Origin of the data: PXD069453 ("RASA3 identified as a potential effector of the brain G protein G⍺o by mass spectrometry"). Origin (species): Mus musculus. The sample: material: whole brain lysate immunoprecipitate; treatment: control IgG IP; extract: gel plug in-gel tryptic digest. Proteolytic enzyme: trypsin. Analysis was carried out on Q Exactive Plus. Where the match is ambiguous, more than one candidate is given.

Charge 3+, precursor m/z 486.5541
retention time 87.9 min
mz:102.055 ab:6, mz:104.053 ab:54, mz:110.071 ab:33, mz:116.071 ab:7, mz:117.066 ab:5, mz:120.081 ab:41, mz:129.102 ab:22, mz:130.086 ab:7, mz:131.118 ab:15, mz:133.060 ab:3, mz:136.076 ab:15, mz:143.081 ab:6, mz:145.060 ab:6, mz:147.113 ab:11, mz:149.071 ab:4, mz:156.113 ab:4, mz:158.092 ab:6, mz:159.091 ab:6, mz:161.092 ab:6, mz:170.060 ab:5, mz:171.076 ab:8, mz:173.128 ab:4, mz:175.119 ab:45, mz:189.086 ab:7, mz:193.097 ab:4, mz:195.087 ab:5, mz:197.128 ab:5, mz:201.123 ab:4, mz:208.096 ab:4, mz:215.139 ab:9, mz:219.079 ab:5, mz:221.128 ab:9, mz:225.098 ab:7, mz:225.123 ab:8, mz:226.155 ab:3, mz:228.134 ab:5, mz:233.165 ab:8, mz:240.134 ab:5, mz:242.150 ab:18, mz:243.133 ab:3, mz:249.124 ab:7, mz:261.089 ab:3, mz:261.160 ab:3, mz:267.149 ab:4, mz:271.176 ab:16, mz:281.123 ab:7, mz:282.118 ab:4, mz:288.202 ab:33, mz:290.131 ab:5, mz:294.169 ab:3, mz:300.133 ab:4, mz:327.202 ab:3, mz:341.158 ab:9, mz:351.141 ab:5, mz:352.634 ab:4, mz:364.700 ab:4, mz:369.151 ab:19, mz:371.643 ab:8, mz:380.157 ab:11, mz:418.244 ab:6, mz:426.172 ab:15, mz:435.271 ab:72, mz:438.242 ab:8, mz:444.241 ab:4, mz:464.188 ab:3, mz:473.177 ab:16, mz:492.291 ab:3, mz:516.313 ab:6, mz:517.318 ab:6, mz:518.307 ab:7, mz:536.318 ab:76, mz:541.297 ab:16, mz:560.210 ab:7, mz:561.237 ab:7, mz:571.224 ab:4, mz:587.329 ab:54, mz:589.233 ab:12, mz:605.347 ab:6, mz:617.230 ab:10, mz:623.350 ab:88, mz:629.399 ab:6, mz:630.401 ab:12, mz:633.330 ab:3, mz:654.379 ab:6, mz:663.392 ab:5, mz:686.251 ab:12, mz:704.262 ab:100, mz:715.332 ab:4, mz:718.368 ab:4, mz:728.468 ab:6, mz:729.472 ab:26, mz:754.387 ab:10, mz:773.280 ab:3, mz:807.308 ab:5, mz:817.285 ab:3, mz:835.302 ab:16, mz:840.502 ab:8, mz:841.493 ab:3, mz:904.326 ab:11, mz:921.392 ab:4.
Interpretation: SGSHGYDMSTFIR (confidence 99%)
PTMs: none
Calculated mass: 1456.6405 Da
Explained intensity: 65%
Backbone bonds with an ion: 10 of 12
Protein match: Clathrin coat assembly protein AP180 (Snap91, Q61548)
Residues: 113-125
Species: Mus musculus
Residues whose order the peaks leave open: S1-G2, S3-H4
Assigned peaks:
104.053,Imm-M
110.071,Imm-H
117.066,a(2)
120.081,Imm-F
136.076,Imm-Y
145.060,b(2)
158.092,y(1)-NH3
161.092,ST-CO internal
171.076,ST-H2O internal
175.119,y(1)
189.086,ST internal
195.087,HG internal
219.079,MS internal
221.128,TF-CO internal
225.098,SH internal
233.165,FI-CO internal
249.124,TF internal
261.160,FI internal
271.176,y(2)-NH3
282.118,GSH internal
288.202,y(2)
341.158,a(4)
351.141,b(4)-H2O
352.634,b(7)++
369.151,b(4)
418.244,y(3)-NH3
426.172,b(5)
435.271,y(3)
473.177,HGYD internal
518.307,y(4)-H2O
536.318,y(4)
561.237,a(6)
571.224,b(6)-H2O
589.233,b(6)
623.350,y(5)
686.251,b(7)-H2O
704.262,b(7)
754.387,y(6)
807.308,a(8)
817.285,b(8)-H2O
835.302,b(8)
904.326,b(9)-H2O